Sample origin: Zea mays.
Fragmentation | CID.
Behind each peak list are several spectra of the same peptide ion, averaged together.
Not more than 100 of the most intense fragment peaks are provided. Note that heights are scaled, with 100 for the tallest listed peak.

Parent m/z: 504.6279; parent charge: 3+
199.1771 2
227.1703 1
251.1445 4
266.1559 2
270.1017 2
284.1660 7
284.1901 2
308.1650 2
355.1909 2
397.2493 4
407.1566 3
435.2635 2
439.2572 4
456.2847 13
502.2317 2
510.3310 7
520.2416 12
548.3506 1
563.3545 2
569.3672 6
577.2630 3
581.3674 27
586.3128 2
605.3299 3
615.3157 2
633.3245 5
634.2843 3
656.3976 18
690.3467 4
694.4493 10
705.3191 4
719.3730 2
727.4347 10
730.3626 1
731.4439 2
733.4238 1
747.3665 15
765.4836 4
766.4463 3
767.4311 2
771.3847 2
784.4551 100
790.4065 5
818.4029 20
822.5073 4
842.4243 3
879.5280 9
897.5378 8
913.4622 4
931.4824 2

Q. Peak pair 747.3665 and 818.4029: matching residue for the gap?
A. Taking the difference yields 71.0364, in agreement with alanine (A), residue mass 71.0371.

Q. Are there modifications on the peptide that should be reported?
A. No, none to report.

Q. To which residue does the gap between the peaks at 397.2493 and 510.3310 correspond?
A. The distance between the peaks is 113.0817, which fits the residue mass of leucine or isoleucine (L/I), 113.0841.

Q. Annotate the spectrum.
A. y2 +HK = 284.1660; y3 +I = 397.2493; y4 +L = 510.3310; y5 +A = 581.3674; y6 +I = 694.4493; y7 +A = 765.4836; y8 +G = 822.5073; y9 +G = 879.5280; b2 +LH = 251.1445; b3 +G = 308.1650; b5 +PD = 520.2416; b6 +I = 633.3245; b7 +G = 690.3467; b8 +G = 747.3665; b9 +A = 818.4029; b10 +I = 931.4824; y2-H2O = 266.1559; b5-H2O = 502.2317; b6-H2O = 615.3157; a6 = 605.3299; a8 = 719.3730; a9 = 790.4065; int. GPD = 270.1017; int. HGPD = 407.1566; int. ALIH = 435.2635

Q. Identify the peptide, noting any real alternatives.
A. LHGPDIGGAIALIHK
Assignment confidence: confident

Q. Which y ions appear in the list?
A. y2, y3, y4, y5, y6, y7, y8 and y9.

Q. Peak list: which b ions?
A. b2, b3, b5, b6, b7, b8, b9 and b10.

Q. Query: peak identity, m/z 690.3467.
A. The peak at m/z 690.3467 is b7: the first 7 residues (LHGPDIG), charge 1+.